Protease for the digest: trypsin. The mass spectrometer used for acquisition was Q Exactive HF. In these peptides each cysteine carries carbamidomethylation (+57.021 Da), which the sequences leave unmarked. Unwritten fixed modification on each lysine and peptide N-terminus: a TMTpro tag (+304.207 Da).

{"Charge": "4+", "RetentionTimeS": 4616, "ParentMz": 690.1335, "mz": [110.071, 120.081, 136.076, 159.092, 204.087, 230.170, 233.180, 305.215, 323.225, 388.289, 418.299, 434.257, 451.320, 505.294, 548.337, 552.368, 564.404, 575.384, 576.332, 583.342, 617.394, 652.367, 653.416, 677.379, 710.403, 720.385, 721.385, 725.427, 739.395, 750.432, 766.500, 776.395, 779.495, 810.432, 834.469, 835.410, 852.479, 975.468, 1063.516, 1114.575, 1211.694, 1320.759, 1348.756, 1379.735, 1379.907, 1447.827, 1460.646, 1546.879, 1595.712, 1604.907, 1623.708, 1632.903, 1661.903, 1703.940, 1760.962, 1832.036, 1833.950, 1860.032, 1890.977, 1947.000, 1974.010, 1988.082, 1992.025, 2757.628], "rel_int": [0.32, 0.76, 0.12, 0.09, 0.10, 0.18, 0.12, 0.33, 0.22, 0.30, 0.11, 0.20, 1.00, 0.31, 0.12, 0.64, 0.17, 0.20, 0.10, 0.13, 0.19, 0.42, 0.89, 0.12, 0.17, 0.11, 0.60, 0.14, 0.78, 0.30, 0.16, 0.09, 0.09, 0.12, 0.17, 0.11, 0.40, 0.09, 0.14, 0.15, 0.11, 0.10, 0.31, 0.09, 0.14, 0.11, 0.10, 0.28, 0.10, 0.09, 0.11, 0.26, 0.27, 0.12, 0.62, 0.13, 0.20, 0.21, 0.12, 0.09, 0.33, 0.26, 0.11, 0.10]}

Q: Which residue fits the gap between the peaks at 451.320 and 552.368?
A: That is a gap of 101.048, so it matches threonine (T) (residue mass 101.048).

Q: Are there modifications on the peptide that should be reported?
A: None to report.

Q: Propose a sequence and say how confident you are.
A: EAFSLFDKDGDGTITTK, confident, 99%

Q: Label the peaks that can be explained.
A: 120.081 -> immonium F, 305.215 -> whole tag, 434.257 -> b1, 451.320 -> y1, 505.294 -> b2, 548.337 -> internal DK, 552.368 -> y2, 652.367 -> b3, 653.416 -> y3, 720.385 -> internal DKDG, 721.385 -> b4-18, 739.395 -> b4, 766.500 -> y4, 810.432 -> internal FDKD, 834.469 -> b5-18, 852.479 -> b5, 1114.575 -> b7, 1546.879 -> b8, 1661.903 -> b9, 1833.950 -> b11, 1890.977 -> b12, 1974.010 -> b13-18, 1992.025 -> b13

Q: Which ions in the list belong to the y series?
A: y1, y2, y3 and y4.

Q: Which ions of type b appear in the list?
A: b1, b2, b3, b4, b5, b7, b8, b9, b11, b12 and b13.

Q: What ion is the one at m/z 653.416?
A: Assignment for m/z 653.416: y3, i.e. the last 3 residues (TTK), charge 1+.

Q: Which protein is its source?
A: Calmodulin-1 (Calm1, P0DP29), residues 15 to 31 (shared; other genes: 3).